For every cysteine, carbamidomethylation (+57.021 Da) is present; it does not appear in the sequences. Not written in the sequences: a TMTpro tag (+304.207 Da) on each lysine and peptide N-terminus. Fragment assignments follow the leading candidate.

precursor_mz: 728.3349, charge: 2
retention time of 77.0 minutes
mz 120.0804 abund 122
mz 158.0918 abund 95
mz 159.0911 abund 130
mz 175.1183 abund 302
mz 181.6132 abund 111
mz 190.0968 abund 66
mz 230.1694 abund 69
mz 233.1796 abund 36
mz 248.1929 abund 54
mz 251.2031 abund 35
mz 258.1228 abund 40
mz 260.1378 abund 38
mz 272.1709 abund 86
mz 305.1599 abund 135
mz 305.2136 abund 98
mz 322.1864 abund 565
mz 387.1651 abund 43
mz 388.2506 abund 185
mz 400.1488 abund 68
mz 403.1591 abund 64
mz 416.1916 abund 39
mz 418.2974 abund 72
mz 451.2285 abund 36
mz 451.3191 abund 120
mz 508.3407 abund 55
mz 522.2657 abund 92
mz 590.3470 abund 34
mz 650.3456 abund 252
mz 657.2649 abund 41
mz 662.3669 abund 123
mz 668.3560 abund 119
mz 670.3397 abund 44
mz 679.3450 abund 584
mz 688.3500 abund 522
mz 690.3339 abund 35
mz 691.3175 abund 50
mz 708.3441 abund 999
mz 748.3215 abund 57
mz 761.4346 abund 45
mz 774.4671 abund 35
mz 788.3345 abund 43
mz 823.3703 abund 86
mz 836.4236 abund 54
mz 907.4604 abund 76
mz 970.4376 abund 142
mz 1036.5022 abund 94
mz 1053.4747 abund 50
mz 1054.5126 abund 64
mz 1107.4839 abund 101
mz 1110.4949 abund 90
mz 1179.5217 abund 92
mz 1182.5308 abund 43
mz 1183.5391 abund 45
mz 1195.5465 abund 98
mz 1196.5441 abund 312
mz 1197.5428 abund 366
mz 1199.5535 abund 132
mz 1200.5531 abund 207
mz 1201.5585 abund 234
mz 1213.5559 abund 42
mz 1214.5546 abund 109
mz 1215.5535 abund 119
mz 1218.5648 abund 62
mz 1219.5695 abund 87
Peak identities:
175.1183	y1
322.1864	y2
451.2285	y3
522.2657	y4
708.3441	y5
823.3703	y6
970.4376	y7
748.3215	b3
158.0918	y1-NH3
305.1599	y2-NH3
690.3339	y5-H2O
691.3175	y5-NH3
650.3456	b3-H3PO4
836.4236	b4-H3PO4
907.4604	b5-H3PO4
1036.5022	b6-H3PO4
679.3450	parent-H3PO4^2
258.1228	internal-WA
387.1651	internal-WAE
120.0804	immonium F
159.0911	immonium W
305.2136	cleaved tag
Match: T(+79.97)FDWAEFR - very high, 99%
PTMs: phosphorylation on T1
Monoisotopic mass: 1454.6556 Da
Bond coverage: 7 of 7
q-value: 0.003
Protein's organism: Homo sapiens
Residues the ladder does not order: none

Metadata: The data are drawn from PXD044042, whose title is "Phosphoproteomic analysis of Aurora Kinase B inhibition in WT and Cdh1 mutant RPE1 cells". Taxon: Homo sapiens. Recorded for this sample: strain: RPE1; material: cells; tmt mix: wild type and Cdh1 mutant, barasertib and untreated. Proteins were cut into peptides with trypsin. Which instrument and fragmentation? Orbitrap Eclipse and HCD.